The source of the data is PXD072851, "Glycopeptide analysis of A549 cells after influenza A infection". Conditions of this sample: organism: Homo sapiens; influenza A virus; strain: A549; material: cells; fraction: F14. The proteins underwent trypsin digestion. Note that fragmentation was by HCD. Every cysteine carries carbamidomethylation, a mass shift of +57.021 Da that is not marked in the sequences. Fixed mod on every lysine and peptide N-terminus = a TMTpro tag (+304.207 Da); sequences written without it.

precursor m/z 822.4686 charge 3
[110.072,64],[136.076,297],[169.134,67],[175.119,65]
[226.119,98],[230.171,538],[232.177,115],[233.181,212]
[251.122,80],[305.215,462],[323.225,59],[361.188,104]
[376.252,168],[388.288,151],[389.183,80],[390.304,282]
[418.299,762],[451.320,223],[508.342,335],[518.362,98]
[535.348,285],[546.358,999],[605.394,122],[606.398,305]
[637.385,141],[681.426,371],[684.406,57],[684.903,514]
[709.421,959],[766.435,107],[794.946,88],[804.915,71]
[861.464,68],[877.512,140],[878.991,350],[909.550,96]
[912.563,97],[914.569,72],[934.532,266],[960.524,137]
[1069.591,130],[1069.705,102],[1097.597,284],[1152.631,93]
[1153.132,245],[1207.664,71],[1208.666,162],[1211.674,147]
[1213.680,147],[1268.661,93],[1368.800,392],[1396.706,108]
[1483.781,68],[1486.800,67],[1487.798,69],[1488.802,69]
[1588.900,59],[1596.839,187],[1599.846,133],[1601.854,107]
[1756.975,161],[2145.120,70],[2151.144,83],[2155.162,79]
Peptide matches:
* LQYPAGYPSDKEGK - 0.99
Theoretical neutral mass: 2464.3784 Da; Precursor mass error: +2.3 ppm; Share of listed intensity explained: 63%; Bonds covered: 10 of 13; Measured neutral mass: 2464.384 Da; Stretches of unproven order: P4-A5, P8-D10
Marked peaks: [(136.076, "immonium Y"), (226.119, "internal-PAG"), (305.215, "tag ion"), (389.183, "internal-QYP"), (390.304, "a1"), (418.299, "b1"), (451.320, "y1"), (508.342, "y2"), (518.362, "a2"), (535.348, "y4^2+"), (546.358, "b2"), (637.385, "y3"), (681.426, "a3"), (684.903, "y7^2+"), (709.421, "b3"), (766.435, "y8^2+"), (794.946, "y9^2+"), (861.464, "internal-PSDKE"), (877.512, "b5"), (878.991, "y11^2+"), (934.532, "b6"), (960.524, "y12^2+"), (1097.597, "b7"), (1368.800, "y7"), (1396.706, "b10"), (1756.975, "y11")]